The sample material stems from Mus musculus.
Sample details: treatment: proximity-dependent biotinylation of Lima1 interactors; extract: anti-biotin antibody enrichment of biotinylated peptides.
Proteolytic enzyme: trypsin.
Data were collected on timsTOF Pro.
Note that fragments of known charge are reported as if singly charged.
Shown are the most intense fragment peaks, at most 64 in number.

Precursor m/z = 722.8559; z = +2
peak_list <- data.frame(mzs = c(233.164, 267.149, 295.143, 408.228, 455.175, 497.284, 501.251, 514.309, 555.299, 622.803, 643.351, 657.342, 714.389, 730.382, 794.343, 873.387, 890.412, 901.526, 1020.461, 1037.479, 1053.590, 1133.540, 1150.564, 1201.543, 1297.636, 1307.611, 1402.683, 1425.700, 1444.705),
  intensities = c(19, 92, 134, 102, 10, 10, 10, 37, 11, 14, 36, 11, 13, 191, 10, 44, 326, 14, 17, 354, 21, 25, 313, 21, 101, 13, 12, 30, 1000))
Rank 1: FFLFC(+57.02)SENRPK
Probability correct: 99%
Modifications: carbamidomethylation on C5
Chemical formula: C67H97N17O17S
Precursor error: +0.2 ppm
Explained intensity: 94%
Backbone bonds with an ion: 8 of 10
Organism: Mus musculus
Observed mass: 1443.697 Da
Peaks accounted for: 514.309 y(4); 643.351 y(5); 730.382 y(6); 890.412 y(7); 1037.479 y(8); 1150.564 y(9); 1297.636 y(10); 295.143 b(2); 408.228 b(3); 555.299 b(4); 1201.543 b(9); 497.284 y(4)-NH3; 873.387 y(7)-NH3; 1020.461 y(8)-NH3; 1133.540 y(9)-NH3; 267.149 a(2); 1444.705 prec